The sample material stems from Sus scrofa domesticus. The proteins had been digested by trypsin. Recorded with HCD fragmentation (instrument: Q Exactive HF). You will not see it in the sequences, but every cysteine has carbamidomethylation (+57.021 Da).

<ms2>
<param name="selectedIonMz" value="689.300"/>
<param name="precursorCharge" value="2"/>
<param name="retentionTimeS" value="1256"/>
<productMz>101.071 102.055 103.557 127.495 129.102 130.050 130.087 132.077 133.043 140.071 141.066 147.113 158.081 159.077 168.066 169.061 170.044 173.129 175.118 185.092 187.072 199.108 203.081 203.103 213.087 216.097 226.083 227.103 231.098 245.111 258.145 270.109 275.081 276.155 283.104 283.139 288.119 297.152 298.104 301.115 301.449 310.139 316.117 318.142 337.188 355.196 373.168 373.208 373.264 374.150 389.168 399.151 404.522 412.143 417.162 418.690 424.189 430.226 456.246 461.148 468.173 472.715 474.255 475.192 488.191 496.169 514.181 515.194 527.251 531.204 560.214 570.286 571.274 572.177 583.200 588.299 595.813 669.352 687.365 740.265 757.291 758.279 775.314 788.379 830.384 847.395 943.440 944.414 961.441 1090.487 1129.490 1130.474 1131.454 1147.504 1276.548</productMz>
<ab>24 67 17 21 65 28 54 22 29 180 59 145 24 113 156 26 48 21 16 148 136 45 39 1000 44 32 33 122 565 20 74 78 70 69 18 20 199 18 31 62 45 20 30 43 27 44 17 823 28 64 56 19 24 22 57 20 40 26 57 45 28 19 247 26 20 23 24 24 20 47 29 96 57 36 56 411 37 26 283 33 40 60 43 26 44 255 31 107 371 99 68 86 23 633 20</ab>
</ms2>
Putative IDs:
- TEGENCVNTPEK: 0.99
Mods: only the fixed ones
Formula: C54H88N16O24S
Bond coverage: 11 of 11
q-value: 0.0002
Order not shown by the fragments: none
Peak assignments:
ion	m/z
imm(E)	102.055
y1-H2O	129.102
y1-NH3	130.087
imm(C(cam))	133.043
y1	147.113
internal EG-CO	159.077
internal EG-H2O	169.061
internal EG	187.072
internal TP	199.108
a2	203.103
b2-H2O	213.087
internal NT	216.097
internal PE	227.103
b2	231.098
y2-H2O	258.145
b3-H2O	270.109
internal NC	275.081
y2	276.155
internal GEN-H2O	283.104
b3	288.119
internal GEN	301.115
y3-H2O	355.196
y3	373.208
internal NCV	374.150
a4	389.168
b4-H2O	399.151
b4	417.162
y4-H2O	456.246
internal GENC	461.148
y8-NH3++	472.715
y4	474.255
internal NCVN	488.191
b5-NH3	514.181
b5	531.204
y5-H2O	570.286
y5-NH3	571.274
y5	588.299
y6-H2O	669.352
y6	687.365
y7	847.395
y8-NH3	944.414
y8	961.441
y9	1090.487
y10-H2O	1129.490
y10-NH3	1130.474
y10	1147.504
y11	1276.548